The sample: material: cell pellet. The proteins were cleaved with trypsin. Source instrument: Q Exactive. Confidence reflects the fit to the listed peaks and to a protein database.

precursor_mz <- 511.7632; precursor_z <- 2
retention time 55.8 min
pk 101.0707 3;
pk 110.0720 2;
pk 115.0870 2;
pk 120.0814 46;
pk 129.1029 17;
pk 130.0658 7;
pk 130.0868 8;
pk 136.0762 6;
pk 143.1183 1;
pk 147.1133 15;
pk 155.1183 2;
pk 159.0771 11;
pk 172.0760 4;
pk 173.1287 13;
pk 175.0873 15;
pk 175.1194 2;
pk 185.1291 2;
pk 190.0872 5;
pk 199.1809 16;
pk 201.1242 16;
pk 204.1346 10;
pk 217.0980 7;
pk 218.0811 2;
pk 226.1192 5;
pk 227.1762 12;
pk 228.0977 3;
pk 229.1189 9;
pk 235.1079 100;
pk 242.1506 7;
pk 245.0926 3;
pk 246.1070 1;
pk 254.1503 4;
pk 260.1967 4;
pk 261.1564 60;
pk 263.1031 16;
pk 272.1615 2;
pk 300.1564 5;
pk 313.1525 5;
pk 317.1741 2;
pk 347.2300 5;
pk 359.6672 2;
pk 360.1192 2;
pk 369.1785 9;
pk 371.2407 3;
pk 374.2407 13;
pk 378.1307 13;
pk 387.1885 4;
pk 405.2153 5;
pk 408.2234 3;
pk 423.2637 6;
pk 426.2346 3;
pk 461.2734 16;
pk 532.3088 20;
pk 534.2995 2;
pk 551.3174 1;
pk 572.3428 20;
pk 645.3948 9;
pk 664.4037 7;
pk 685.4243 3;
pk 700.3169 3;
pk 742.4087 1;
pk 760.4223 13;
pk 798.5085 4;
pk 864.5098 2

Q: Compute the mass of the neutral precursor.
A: 1021.512 Da, i.e. (m/z − 1.00728) × 2.

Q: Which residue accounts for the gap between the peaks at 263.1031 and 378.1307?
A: The spacing comes out at 115.0276. That corresponds to aspartate (D), residue mass 115.0269.

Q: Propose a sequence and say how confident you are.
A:
1. DFDLASIGGK 99%

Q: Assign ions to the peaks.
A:
120.08 F immonium
129.10 y1-H2O
130.09 y1-NH3
147.11 y1
159.08 int(AS)
173.13 int(SI-CO)
185.13 int(LA)
201.12 int(SI)
204.13 y2
229.12 int(DL)
235.11 a2
245.09 b2-H2O
254.15 int(LAS-H2O)
261.16 y3
263.10 b2
272.16 int(LAS)
300.16 int(DLA)
360.12 b3-H2O
374.24 y4
378.13 b3
387.19 int(DLAS)
461.27 y5
532.31 y6
645.39 y7
742.41 y8-H2O
760.42 y8